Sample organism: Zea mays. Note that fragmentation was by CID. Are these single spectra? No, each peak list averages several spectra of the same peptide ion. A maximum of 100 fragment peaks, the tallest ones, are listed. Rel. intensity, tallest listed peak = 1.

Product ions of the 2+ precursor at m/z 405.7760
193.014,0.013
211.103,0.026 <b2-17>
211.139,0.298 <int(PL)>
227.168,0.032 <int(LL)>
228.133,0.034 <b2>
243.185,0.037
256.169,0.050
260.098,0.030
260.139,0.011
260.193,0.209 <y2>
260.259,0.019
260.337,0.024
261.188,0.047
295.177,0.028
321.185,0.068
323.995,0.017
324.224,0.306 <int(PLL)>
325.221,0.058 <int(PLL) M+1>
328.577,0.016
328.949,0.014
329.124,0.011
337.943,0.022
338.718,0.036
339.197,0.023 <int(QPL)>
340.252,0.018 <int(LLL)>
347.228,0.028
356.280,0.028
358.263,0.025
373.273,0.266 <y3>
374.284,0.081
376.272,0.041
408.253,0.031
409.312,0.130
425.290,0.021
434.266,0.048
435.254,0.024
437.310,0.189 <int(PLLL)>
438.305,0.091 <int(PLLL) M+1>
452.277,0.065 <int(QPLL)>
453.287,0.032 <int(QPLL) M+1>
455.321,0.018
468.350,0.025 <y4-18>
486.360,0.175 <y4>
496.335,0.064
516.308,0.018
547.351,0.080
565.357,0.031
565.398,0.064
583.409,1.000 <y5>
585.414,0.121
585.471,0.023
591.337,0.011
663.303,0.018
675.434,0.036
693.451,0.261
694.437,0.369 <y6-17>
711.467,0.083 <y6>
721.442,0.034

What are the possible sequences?
VQPLLLK
Confidence in the match: confident
Other possibilities: none found

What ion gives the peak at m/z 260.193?
mz=260.193; ion=y2; description=the last 2 residues (LK), charge 1+

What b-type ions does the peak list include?
b2.